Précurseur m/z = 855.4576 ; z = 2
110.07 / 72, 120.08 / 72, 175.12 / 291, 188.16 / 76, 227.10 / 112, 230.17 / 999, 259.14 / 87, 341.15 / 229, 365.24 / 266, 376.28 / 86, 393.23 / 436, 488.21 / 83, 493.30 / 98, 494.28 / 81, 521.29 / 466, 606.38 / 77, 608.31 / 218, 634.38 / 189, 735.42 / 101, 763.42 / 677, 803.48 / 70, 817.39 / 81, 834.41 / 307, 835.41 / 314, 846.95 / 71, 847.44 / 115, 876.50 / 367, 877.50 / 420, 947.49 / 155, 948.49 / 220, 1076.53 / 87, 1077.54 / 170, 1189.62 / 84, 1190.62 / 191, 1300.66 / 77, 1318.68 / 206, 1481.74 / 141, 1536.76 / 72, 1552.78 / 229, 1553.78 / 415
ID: [TMT6plex]-YQLEIPENFATR
Confidence in the match: 0.99
Runners-up: nothing close
Elemental formula: C75[13C]4H121N18[15N]O23 | Calculated mass: 1708.8987 Da | Error: +1.1 ppm | Matched intensity: 68% | Bond coverage: 7 of 11 | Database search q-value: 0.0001 | Protein: DNA mismatch repair protein Msh6 (Msh6, P54276) | Protein positions: 974-985
Marked peaks: 175.12 is y1 +R | 608.31 is y5 | 834.41 is y7 +PE | 947.49 is y8 +I | 1076.53 is y9 +E | 1189.62 is y10 +L | 393.23 is b1 +[TMT6plex]-Y | 521.29 is b2 +Q | 634.38 is b3 +L | 763.42 is b4 +E | 876.50 is b5 +I | 259.14 is y2-17 | 817.39 is y7-17 | 365.24 is a1 | 493.30 is a2 | 606.38 is a3 | 735.42 is a4 | 227.10 is internal PE | 341.15 is internal PEN | 488.21 is internal PENF | 120.08 is immonium F | 230.17 is whole tag | 835.41 is y7 13C

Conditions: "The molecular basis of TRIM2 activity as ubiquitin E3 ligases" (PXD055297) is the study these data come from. The study covers Homo sapiens and Mus musculus. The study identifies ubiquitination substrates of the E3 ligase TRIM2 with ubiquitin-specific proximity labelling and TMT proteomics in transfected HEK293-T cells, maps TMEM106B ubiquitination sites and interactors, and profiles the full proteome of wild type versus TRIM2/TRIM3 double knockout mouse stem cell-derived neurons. Cleaved with trypsin. The peptide ions were fragmented by HCD.